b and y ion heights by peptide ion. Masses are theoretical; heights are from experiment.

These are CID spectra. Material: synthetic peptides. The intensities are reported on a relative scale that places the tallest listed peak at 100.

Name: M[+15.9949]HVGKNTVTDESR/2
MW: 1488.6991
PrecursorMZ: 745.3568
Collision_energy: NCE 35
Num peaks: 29
262.1510 17 y2
285.1016 23 b2
342.1683 1 b6++
384.1700 26 b3
391.1936 30 y3
441.1915 3 b4
461.2173 1 y8++
506.2205 6 y4
525.2647 1 y9++
553.7755 1 y10++
569.2864 10 b5
603.3097 12 y11++
607.2682 19 y5
614.7850 3 b11++
671.8391 11 y12++
683.3293 5 b6
706.3366 9 y6
784.3770 2 b7
807.3843 15 y7
883.4454 9 b8
921.4272 50 y8
984.4931 4 b9
1049.5222 12 y9
1099.5200 26 b10
1106.5437 100 y10
1205.6121 55 y11
1228.5626 17 b11
1315.5947 2 b12
1342.6710 1 y12

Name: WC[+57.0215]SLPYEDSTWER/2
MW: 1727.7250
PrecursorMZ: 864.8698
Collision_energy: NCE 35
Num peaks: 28
304.1616 2 y2
347.1172 10 b2
397.1774 1 y6++
434.1493 6 b3
490.2408 2 y3
543.2303 1 y8++
547.2333 6 b4
591.2885 6 y4
591.7567 6 y9++
644.2861 1 b5
648.2988 2 y10++
678.3206 9 y5
691.8148 1 y11++
771.8301 4 y12++
793.3475 7 y6
807.3494 2 b6
922.3901 5 y7
936.3920 1 b7
1051.4189 3 b8
1085.4534 4 y8
1138.4509 1 b9
1182.5062 100 y9
1239.4987 1 b10
1295.5902 7 y10
1382.6223 20 y11
1425.5780 1 b11
1542.6530 1 y12
1554.6206 2 b12

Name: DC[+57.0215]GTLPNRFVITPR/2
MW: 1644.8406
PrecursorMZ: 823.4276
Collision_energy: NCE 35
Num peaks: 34
272.1717 1 y2
276.0649 1 b2
333.0863 1 b3
373.2194 1 y3
434.1340 1 b4
444.7743 1 y7++
457.7111 1 b8++
486.3035 1 y4
531.2453 1 b9++
547.2181 1 b5
550.3222 1 y9++
580.7795 1 b10++
585.3719 1 y5
606.8642 1 y10++
637.3215 1 b11++
644.2708 1 b6
657.3881 1 y11++
685.8988 2 y12++
732.4403 2 y6
736.3718 1 b13++
758.3138 2 b7
765.9141 100 y13++
888.5414 1 y7
914.4149 1 b8
1002.5844 1 y8
1061.4833 1 b9
1099.6371 1 y9
1160.5518 1 b10
1212.7212 1 y10
1273.6357 3 b11
1313.7688 1 y11
1370.7903 1 y12
1374.6835 3 b12
1471.7362 1 b13

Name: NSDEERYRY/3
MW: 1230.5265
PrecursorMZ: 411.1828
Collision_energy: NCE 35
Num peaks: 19
182.0812 18 y1
202.0822 8 b2
251.1264 1 y3++
317.1092 4 b3
329.1770 12 y4++
338.1823 5 y2
366.1514 3 b6++
393.6983 88 y5++
446.1518 4 b4
458.2196 29 y6++
501.2456 8 y3
515.7331 100 y7++
525.7336 38 b8++
559.2491 66 y8++
575.1943 1 b5
657.3467 1 y4
731.2955 1 b6
786.3893 1 y5
1050.4600 1 b8

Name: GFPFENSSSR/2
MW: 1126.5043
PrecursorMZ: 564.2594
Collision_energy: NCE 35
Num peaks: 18
175.1190 1 y1
205.0972 1 b2
262.1510 1 y2
302.1499 1 b3
349.1830 1 y3
436.2150 1 y4
449.2183 1 b4
462.2145 100 y8++
535.7487 1 y9++
550.2579 2 y5
578.2609 1 b5
679.3005 2 y6
692.3038 1 b6
779.3359 1 b7
826.3690 2 y7
866.3679 1 b8
923.4218 7 y8
953.4000 1 b9

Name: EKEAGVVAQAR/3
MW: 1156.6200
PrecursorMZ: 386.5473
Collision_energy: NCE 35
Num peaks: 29
129.5760 1 b2++
175.1190 2 y1
187.6110 1 y3++
194.0974 1 b3++
223.1295 24 y4++
229.6159 1 b4++
246.1561 13 y2
258.1266 1 b5++
258.1448 1 b2
272.6637 99 y5++
307.6609 9 b6++
322.1979 2 y6++
350.7086 1 y7++
357.1951 33 b7++
374.2146 50 y3
386.2272 1 y8++
392.7136 2 b8++
445.2518 100 y4
450.7485 1 y9++
456.7429 4 b9++
458.2245 1 b4
492.2614 1 b10++
514.7960 1 y10++
515.2460 2 b5
544.3202 28 y5
614.3144 21 b6
643.3886 1 y6
713.3828 5 b7
784.4199 1 b8

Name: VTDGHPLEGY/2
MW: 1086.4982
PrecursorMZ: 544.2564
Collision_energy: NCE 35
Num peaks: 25
182.0812 24 y1
201.1234 16 b2
239.1026 46 y2
304.1454 2 b6++
316.1503 3 b3
358.1741 1 y6++
360.6874 1 b7++
368.1452 8 y3
373.1718 1 b4
386.6848 1 y7++
425.2087 4 b8++
444.1983 3 y8++
453.7194 14 b9++
481.2293 2 y4
494.7222 18 y9++
510.2307 43 b5
578.2820 50 y5
607.2834 2 b6
715.3409 2 y6
720.3675 34 b7
772.3624 17 y7
849.4101 89 b8
887.3893 100 y8
906.4316 39 b9
988.4371 25 y9

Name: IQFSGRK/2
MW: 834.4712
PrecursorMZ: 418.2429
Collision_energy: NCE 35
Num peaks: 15
147.1128 11 y1
224.1373 1 y4++
242.1499 33 b2
297.6715 3 y5++
303.2139 26 y2
345.1901 6 b6++
360.2354 8 y3
361.7008 23 y6++
389.2183 15 b3
447.2674 16 y4
476.2504 5 b4
533.2719 2 b5
594.3358 100 y5
689.3729 13 b6
722.3944 4 y6

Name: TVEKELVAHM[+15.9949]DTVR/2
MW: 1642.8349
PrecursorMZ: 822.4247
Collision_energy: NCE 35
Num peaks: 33
274.1874 2 y2
330.1660 6 b3
375.2350 33 y3
400.2316 1 b7++
423.2003 4 y7++
458.2609 9 b4
472.7346 4 y8++
490.2620 11 y4
504.2797 1 b9++
529.2766 4 y9++
587.3035 23 b5
593.7979 5 y10++
635.3108 3 b11++
637.2974 31 y5
657.8453 45 y11++
700.3876 32 b6
722.3666 44 y12++
735.3689 4 b13++
771.9009 17 y13++
774.3563 79 y6
799.4560 58 b7
845.3934 100 y7
870.4931 34 b8
944.4619 62 y8
1007.5520 30 b9
1057.5459 50 y9
1154.5874 7 b10
1186.5885 49 y10
1269.6144 22 b11
1314.6835 6 y11
1370.6620 4 b12
1443.7261 5 y12
1469.7305 9 b13

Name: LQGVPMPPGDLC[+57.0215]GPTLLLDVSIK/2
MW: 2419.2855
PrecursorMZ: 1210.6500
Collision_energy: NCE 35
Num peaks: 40
347.2289 1 y3
398.2398 1 b4
446.2973 5 y4
495.2926 1 b5
561.3243 2 y5
626.3331 6 b6
674.4083 2 y6
714.9102 1 y13++
723.3858 1 b7
772.4236 1 y14++
787.4924 3 y7
820.4386 1 b8
849.4608 2 y16++
877.4600 2 b9
897.9871 100 y17++
900.5764 1 y8
963.5074 3 y18++
992.4870 3 b10
1001.6241 1 y9
1012.0338 73 y19++
1061.5680 9 y20++
1090.0787 6 y21++
1098.6769 4 y10
1105.5710 5 b11
1155.6984 8 y11
1265.6017 5 b12
1315.7290 6 y12
1322.6232 3 b13
1419.6759 1 b14
1428.8131 10 y13
1520.7236 2 b15
1543.8400 1 y14
1600.8615 3 y15
1633.8076 4 b16
1697.9142 6 y16
1746.8917 2 b17
1794.9670 37 y17
1859.9758 1 b18
1926.0074 1 y18
1975.0027 2 b19

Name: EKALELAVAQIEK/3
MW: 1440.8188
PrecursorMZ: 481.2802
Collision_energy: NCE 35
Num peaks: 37
147.1128 4 y1
195.1234 1 y3++
258.1448 4 b2
259.1526 2 y4++
276.1554 6 y2
286.1579 2 b5++
294.6712 11 y5++
329.1819 2 b3
342.7000 7 b6++
344.2054 51 y6++
378.2185 46 b7++
379.7240 24 y7++
389.2395 9 y3
427.7527 48 b8++
436.2660 14 y8++
442.2660 4 b4
463.2713 13 b9++
500.7873 3 y9++
517.2980 26 y4
527.3006 5 b10++
557.3293 1 y10++
571.3086 9 b5
583.8426 9 b11++
588.3351 100 y5
592.8479 1 y11++
648.3639 43 b12++
656.8954 1 y12++
684.3926 13 b6
687.4036 75 y6
755.4298 30 b7
758.4407 17 y7
854.4982 5 b8
871.5247 1 y8
925.5353 1 b9
1053.5939 1 b10
1166.6780 1 b11
1184.6885 1 y11

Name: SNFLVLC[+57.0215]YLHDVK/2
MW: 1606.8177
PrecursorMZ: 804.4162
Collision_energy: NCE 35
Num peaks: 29
246.1812 6 y2
349.1506 26 b3
361.2082 16 y3
462.2347 16 b4
467.7262 1 y7++
498.2671 25 y4
524.2682 1 y8++
561.3031 16 b5
573.8024 5 y9++
611.3511 16 y5
624.3157 1 b10++
630.3445 14 y10++
674.3872 8 b6
681.8292 4 b11++
703.8787 27 y11++
731.3634 4 b12++
774.4145 28 y6
834.4178 3 b7
934.4451 55 y7
997.4811 5 b8
1047.5292 100 y8
1110.5652 10 b9
1146.5975 47 y9
1247.6241 21 b10
1259.6816 16 y10
1362.6511 22 b11
1406.7501 3 y11
1461.7195 27 b12
1520.7930 1 y12

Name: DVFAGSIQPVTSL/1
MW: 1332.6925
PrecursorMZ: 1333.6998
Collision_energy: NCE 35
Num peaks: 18
419.2500 1 y4
433.2082 4 b4
490.2296 4 b5
516.3028 52 y5
577.2617 14 b6
644.3614 89 y6
690.3457 35 b7
757.4454 10 y7
818.4043 100 b8
844.4775 7 y8
901.4989 31 y9
915.4570 8 b9
972.5360 31 y10
1014.5255 86 b10
1115.5731 76 b11
1119.6045 44 y11
1202.6052 88 b12
1218.6729 2 y12

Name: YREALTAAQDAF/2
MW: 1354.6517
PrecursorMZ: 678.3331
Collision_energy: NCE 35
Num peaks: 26
237.1234 3 y2
320.1717 3 b2
352.1503 5 y3
367.6952 1 b6++
403.2138 1 b7++
438.7323 1 b8++
449.2143 2 b3
480.2089 14 y4
502.7616 5 b9++
520.2514 9 b4
551.2460 39 y5
560.2751 50 b10++
595.7936 100 b11++
622.2831 12 y6
633.3355 39 b5
723.3308 20 y7
734.3832 29 b6
805.4203 42 b7
836.4149 5 y8
876.4574 40 b8
907.4520 2 y9
1004.5160 31 b9
1036.4945 3 y10
1119.5430 15 b10
1190.5801 7 b11
1192.5957 1 y11